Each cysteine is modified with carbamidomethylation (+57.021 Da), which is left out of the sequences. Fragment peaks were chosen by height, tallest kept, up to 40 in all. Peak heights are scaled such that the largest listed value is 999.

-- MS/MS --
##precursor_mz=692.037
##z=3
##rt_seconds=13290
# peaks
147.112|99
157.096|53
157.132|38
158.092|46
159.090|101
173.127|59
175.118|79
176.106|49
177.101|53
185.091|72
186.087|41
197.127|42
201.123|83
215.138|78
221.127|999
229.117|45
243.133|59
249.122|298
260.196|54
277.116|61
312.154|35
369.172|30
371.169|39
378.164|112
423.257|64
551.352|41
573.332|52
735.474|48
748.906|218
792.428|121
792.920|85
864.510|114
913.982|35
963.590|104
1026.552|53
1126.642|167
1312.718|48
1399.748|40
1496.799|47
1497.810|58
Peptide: TFELSPSWYVEALKYIK - secure, 99%
Modifications: none | Molecular formula: C101H148N20O27 | Matched intensity: 84% | Cleavages seen: 14 of 16 | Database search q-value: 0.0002 | Order not fixed by the main ion series: T1-F2, A12-L13
What each peak is: 147.112 -> y1, 157.096 -> int(SP-CO), 159.090 -> immonium W, 173.127 -> int(LS-CO), 185.091 -> int(SP), 201.123 -> int(LS), 215.138 -> int(EL-CO), 221.127 -> a2, 229.117 -> int(VE), 243.133 -> int(EL), 249.122 -> b2, 260.196 -> y2, 277.116 -> int(FE), 371.169 -> int(PSW), 378.164 -> b3, 423.257 -> y3, 551.352 -> y4, 735.474 -> y6, 748.906 -> y12++, 792.428 -> y13++, 864.510 -> y7, 963.590 -> y8, 1126.642 -> y9, 1312.718 -> y10, 1399.748 -> y11, 1496.799 -> y12, 1497.810 -> y12 13C

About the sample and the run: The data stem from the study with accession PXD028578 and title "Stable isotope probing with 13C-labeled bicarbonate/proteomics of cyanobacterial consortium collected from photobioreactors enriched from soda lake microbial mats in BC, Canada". The sample derives from Phormidium sp. OSCR. Proteins were proteolysed with trypsin. MS2 spectra: HCD, acquired on Q Exactive.